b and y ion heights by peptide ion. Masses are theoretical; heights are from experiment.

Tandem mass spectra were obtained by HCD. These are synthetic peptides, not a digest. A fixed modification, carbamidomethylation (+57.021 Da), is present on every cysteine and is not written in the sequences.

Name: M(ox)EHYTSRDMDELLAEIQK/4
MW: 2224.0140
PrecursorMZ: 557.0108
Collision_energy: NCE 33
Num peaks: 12
147.113 21 y1
275.171 8 y2
351.213 5 y6++
388.255 11 y3
414.144 5 b3
517.298 13 y4
588.335 53 y5
641.745 35 b10++
701.419 21 y6
706.266 100 b11++
762.808 33 b12++
1411.525 3 b11

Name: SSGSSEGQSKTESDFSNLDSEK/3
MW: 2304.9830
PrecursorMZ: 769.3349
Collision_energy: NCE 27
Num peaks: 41
147.113 5 y1
175.071 37 b2
232.093 9 b3
276.155 2 y2
319.125 13 b4
363.187 13 y3
406.157 3 b5
470.225 7 y8++
478.214 15 y4
518.731 2 b11++
535.199 6 b6
571.254 3 y10++
583.252 7 b12++
591.298 9 y5
684.281 12 b14++
686.299 3 y12++
705.341 23 y6
720.279 4 b8
750.347 7 y13++
757.816 4 b15++
792.373 43 y7
793.863 17 y14++
801.332 2 b16++
807.312 2 b9
857.892 7 y15++
886.403 70 y16++
935.406 4 b10
939.442 27 y8
950.924 30 y17++
994.440 59 y18++
1036.454 4 b11
1037.956 27 y19++
1054.469 15 y9
1066.467 100 y20++
1109.983 8 y21++
1141.501 29 y10
1165.497 3 b12
1252.529 2 b13
1270.543 8 y11
1367.556 3 b14
1371.591 12 y12

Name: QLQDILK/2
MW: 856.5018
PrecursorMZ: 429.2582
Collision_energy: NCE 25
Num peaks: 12
147.113 80 y1
242.150 18 b2
260.197 78 y2
308.687 21 y5++
365.229 5 y6++
370.208 2 b3
373.281 37 y3
485.235 3 b4
488.308 100 y4
616.366 90 y5
711.404 3 b6
729.451 15 y6

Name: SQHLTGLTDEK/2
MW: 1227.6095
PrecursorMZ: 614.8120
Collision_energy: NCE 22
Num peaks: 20
147.113 6 y1
216.098 17 b2
276.155 27 y2
353.157 20 b3
391.182 3 y3
466.241 22 b4
492.230 6 y4
507.267 100 y9++
567.289 12 b5
571.296 1 y10++
605.314 2 y5
624.310 1 b6
662.336 16 y6
737.394 7 b7
763.383 33 y7
838.442 3 b8
876.467 26 y8
953.469 25 b9
1013.526 28 y9
1082.511 7 b10

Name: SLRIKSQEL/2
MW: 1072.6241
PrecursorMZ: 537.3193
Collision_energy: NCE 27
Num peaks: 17
132.102 7 y1
201.123 6 b2
261.145 12 y2
357.224 16 b3
389.203 5 y3
407.251 23 b7++
437.261 2 y7++
470.309 15 b4
471.772 100 b8++
476.235 11 y4
598.404 50 b5
604.330 4 y5
685.436 10 b6
717.414 7 y6
813.494 34 b7
873.515 3 y7
942.537 3 b8

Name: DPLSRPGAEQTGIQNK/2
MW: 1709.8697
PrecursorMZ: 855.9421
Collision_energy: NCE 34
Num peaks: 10
147.113 27 y1
261.156 32 y2
389.214 11 y3
798.429 100 y15++
923.458 14 b9
1045.527 72 y10
1142.580 15 y11
1209.586 26 b12
1322.670 15 b13
1450.729 24 b14

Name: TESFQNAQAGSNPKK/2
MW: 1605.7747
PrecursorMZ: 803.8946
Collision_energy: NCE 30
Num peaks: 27
147.113 10 y1
231.098 51 b2
275.208 7 y2
318.130 35 b3
372.261 51 y3
465.198 8 b4
486.303 11 y4
507.770 3 y10++
571.799 13 y11++
573.336 8 y5
593.257 10 b5
630.357 48 y6
645.333 29 y12++
688.849 91 y13++
701.394 61 y7
707.299 8 b6
753.371 7 y14++
778.337 14 b7
829.453 49 y8
900.490 57 y9
906.395 2 b8
977.432 3 b9
1014.533 100 y10
1142.591 49 y11
1235.529 3 b12
1289.660 15 y12
1376.692 26 y13

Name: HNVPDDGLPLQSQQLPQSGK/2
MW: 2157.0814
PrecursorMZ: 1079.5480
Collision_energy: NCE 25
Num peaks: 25
252.109 31 b2
291.166 6 y3
351.178 84 b3
516.278 100 y5
563.257 23 b5
629.362 16 y6
678.284 66 b6
848.390 81 b8
885.479 5 y8
904.463 39 y17++
953.997 18 y18++
972.511 18 y9
1006.495 5 b19++
1011.019 23 y19++
1058.526 10 b10
1100.569 6 y10
1186.585 17 b11
1273.617 5 b12
1310.706 83 y12
1480.812 61 y14
1529.734 6 b14
1595.839 6 y15
1642.818 56 b15
1807.918 50 y17
1906.987 11 y18